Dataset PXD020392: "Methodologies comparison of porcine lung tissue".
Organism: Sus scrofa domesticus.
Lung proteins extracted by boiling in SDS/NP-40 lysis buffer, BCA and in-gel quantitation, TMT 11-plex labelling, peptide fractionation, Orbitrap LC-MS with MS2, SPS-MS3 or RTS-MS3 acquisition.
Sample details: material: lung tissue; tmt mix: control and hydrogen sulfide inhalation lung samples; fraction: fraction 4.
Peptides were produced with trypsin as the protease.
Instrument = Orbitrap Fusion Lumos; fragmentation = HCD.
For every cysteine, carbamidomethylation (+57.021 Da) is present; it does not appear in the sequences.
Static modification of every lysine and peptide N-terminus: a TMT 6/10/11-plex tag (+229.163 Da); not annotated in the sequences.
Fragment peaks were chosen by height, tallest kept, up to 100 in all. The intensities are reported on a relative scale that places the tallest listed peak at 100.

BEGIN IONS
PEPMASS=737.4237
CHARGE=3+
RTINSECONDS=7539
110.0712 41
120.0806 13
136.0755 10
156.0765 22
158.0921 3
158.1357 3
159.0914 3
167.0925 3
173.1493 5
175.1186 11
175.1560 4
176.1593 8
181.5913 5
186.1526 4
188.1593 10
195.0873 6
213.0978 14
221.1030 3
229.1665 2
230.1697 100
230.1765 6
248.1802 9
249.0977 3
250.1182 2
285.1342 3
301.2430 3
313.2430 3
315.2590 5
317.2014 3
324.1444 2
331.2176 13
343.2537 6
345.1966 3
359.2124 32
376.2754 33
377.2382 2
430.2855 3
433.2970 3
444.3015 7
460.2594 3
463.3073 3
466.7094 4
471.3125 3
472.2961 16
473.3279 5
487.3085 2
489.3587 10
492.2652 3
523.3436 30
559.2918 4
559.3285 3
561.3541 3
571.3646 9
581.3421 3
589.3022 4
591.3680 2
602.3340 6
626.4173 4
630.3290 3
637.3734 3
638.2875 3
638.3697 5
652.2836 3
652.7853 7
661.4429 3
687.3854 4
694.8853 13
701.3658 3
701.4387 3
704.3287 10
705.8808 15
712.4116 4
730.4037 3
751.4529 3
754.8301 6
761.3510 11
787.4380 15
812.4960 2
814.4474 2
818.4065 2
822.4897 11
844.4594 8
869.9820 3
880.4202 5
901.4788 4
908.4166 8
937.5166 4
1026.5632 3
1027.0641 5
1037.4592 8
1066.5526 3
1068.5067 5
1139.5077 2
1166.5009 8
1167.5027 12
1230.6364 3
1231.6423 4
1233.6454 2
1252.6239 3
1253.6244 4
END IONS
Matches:
1. EIVTDKEDALDFK	confident, 99%
Formula: C91[13C]12H167N18[15N]3O31 | Matched intensity: 44% | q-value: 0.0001 | Precursor neutral mass: 2209.249 Da
Fragment ions:
376.2754,y(1)
523.3436,y(2)
638.3697,y(3)
751.4529,y(4)
822.4897,y(5)
937.5166,y(6)
1066.5526,y(7)
712.4116,y(8)++
869.9820,y(11)++
359.2124,b(1)
472.2961,b(2)
571.3646,b(3)
787.4380,b(5)
637.3734,b(7)++
694.8853,b(8)++
730.4037,b(9)++
844.4594,b(11)++
460.2594,y(6)-H2O++
331.2176,a(1)
444.3015,a(2)
602.3340,internal DKE
120.0806,imm. F
230.1697,tag ion